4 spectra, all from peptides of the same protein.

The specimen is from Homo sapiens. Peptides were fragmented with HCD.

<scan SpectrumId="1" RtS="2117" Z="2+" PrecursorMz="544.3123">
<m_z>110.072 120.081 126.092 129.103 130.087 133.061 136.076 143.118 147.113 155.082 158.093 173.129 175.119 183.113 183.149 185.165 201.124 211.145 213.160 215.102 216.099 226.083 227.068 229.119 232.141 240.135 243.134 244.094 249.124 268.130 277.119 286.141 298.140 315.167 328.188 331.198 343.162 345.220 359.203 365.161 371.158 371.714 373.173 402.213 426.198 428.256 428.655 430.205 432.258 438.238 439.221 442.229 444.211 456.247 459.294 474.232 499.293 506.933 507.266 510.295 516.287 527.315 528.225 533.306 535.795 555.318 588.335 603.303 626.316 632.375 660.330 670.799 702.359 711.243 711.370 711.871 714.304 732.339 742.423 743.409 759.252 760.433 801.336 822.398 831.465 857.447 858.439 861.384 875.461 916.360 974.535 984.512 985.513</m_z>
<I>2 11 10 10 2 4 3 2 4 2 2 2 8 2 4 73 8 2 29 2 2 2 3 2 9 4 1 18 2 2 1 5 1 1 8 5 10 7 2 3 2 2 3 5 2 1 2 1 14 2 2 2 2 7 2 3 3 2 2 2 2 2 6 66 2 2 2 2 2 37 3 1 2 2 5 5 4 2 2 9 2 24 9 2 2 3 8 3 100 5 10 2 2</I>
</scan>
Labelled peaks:
158.09  y1-NH3
173.13  internal VT-CO
175.12  y1
183.11  internal VT-H2O
185.17  a2
201.12  internal VT
213.16  b2
215.10  internal VD
216.10  internal DQ-CO
232.14  y2
244.09  internal DQ
328.19  b3
343.16  internal VDQ
371.71  y7-H2O^2
432.26  y4
438.24  y8^2
439.22  b4-NH3
442.23  internal VDQV
444.21  internal DQVT
456.25  b4
533.31  y5
535.80  precursor-NH3^2
555.32  b5
632.38  y6
742.42  y7-H2O
743.41  y7-NH3
760.43  y7
857.45  y8-H2O
858.44  y8-NH3
875.46  y8
974.54  y9
Possible identities:
* LVDQVTSIGR | 99%

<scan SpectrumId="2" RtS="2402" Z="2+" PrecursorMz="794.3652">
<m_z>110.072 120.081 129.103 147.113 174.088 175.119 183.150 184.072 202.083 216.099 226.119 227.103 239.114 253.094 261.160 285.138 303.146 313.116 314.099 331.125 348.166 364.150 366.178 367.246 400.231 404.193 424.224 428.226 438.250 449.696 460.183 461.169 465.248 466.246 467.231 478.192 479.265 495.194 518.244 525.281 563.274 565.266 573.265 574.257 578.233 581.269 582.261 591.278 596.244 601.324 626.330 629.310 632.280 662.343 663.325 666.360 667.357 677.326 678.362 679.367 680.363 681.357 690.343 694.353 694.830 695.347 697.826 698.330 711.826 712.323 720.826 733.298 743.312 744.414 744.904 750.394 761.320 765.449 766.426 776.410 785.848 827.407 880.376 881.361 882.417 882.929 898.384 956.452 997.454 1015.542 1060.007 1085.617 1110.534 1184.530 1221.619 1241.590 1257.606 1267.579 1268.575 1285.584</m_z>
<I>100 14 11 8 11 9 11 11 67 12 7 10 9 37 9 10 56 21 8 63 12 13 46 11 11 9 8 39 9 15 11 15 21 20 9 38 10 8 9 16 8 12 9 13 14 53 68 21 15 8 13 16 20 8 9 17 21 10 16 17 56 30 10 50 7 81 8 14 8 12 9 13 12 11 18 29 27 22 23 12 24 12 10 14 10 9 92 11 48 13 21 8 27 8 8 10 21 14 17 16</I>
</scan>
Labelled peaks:
110.07  immonium H
120.08  immonium F
174.09  a2
184.07  b2-H2O
202.08  b2
216.10  internal NT
239.11  internal TH
261.16  internal FL
285.14  y2-H2O
303.15  y2
313.12  b3-H2O
314.10  b3-NH3
331.13  b3
348.17  internal VHE-H2O
364.15  internal SEF
366.18  internal VHE
404.19  y3
449.70  y7^2
460.18  b4-H2O
461.17  b4-NH3
478.19  b4
479.27  internal LVHE
495.19  internal HENN
518.24  y4
573.27  b5-H2O
574.26  b5-NH3
591.28  b5
629.31  y10^2
632.28  y5
690.34  b6
711.83  b12^2
712.32  b12^2 13C
743.31  y6-H2O
761.32  y6
785.85  precursor-NH3^2
827.41  b7
880.38  y7-H2O
881.36  y7-NH3
898.38  y7
956.45  b8
997.45  y8
1110.53  y9
1184.53  b10
1257.61  y10
1267.58  b11-H2O
1268.58  b11-H2O 13C
1285.58  b11
Possible identities:
* NSEFLVHENNTHF | 99%

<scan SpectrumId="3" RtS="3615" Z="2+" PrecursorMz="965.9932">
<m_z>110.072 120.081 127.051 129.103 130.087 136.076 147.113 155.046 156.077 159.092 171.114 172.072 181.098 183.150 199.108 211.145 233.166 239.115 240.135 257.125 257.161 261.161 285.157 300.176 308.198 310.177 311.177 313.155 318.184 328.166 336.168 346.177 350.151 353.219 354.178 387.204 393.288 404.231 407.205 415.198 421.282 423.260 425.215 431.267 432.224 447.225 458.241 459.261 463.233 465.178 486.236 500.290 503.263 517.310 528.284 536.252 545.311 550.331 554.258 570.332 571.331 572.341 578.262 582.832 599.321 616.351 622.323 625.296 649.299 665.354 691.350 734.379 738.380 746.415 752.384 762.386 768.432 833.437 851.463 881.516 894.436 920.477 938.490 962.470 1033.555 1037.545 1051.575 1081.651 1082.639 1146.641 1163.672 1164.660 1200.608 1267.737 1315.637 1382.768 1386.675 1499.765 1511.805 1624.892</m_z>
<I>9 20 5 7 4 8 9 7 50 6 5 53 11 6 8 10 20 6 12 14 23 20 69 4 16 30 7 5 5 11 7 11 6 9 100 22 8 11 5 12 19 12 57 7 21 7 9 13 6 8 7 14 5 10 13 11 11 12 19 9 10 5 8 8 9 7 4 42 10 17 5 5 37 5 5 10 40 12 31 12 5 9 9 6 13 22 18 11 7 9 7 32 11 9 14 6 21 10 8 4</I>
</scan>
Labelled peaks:
110.07  immonium H
120.08  immonium F
136.08  immonium Y
155.05  b2-NH3
156.08  y1
159.09  immonium W
171.11  internal PT-CO
172.07  b2
181.10  internal PT-H2O
199.11  internal PT
233.17  internal IF-CO
239.12  y2-H2O
257.13  y2
257.16  a3
261.16  internal IF
285.16  b3
336.17  y3-H2O
350.15  internal YW
354.18  y3
404.23  a4
407.21  y4-H2O
415.20  b4-NH3
425.22  y4
432.22  b4
447.23  internal FLAD
463.23  internal YWI
465.18  internal DYW
528.28  b5-NH3
536.25  y5-H2O
545.31  b5
554.26  y5
578.26  internal DYWI
599.32  b6-NH3
616.35  b6
625.30  y6
738.38  y7
851.46  y8
894.44  b8
1037.55  y9
1200.61  y10
1315.64  y11
1386.68  y12
1499.77  y13
Possible identities:
* GNIFLADYWILAEAPTH | 99%

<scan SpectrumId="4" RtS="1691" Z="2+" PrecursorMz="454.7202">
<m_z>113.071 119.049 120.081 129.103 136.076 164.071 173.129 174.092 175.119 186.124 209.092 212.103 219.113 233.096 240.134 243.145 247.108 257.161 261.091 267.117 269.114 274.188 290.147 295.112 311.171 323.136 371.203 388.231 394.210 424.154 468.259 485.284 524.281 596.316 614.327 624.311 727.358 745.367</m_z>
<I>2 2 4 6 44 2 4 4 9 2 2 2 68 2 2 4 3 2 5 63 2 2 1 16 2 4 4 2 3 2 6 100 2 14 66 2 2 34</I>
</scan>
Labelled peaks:
136.08  immonium Y
175.12  y1
212.10  internal PN
233.10  internal ME-CO
243.15  y4^2
257.16  y2-NH3
261.09  internal ME
267.12  a2
274.19  y2
295.11  b2
311.17  internal PNV
371.20  y3-NH3
388.23  y3
424.15  b3
468.26  y4-NH3
485.28  y4
596.32  y5-H2O
614.33  y5
727.36  y6-H2O
745.37  y6
Possible identities:
* YMEPNVR | 99%

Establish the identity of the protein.
Hydroperoxide isomerase ALOXE3 (ALOXE3, Q9BYJ1).

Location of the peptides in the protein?
YMEPNVR (205-211), GNIFLADYWILAEAPTH (321-337), NSEFLVHENNTHF (397-409), LVDQVTSIGR (461-470).

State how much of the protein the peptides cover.
In residues: 47 of 711, or 7%.